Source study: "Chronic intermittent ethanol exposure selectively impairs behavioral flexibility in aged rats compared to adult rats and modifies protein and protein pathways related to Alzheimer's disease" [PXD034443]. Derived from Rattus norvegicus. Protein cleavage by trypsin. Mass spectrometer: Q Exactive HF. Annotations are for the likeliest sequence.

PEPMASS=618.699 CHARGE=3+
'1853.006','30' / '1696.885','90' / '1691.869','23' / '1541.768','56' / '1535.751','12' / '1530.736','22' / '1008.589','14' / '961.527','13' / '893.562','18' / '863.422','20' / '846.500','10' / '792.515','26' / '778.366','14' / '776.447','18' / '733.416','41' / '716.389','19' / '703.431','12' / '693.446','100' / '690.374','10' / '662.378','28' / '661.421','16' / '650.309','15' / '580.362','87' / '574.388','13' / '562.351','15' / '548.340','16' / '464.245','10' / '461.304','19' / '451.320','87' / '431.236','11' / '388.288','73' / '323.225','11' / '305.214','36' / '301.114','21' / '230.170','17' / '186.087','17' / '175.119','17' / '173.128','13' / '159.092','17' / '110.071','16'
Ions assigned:
- 451.320: y1 +K[TMTpro]
- 580.362: y2 +E
- 693.446: y3 +L
- 792.515: y4 +V
- 893.562: y5 +T
- 1008.589: y6 +D
- 186.087: b2 +AN
- 301.114: b3 +D
- 733.416: b4 +K[TMTpro]
- 846.500: b5 +L
- 961.527: b6 +D
- 562.351: y2-H2O
- 716.389: b4-NH3
- 548.340: int DK[TMTpro]
- 661.421: int DK[TMTpro]L
- 662.378: int NDK[TMTpro]
- 776.447: int DK[TMTpro]LD
- 305.214: cleaved tag
Candidate peptides:
1. ANDK[TMTpro]LDTVLEK[TMTpro] | 99%
Elemental formula: C69[13C]14H142N16[15N]4O26; Calculated mass: 1853.0755 Da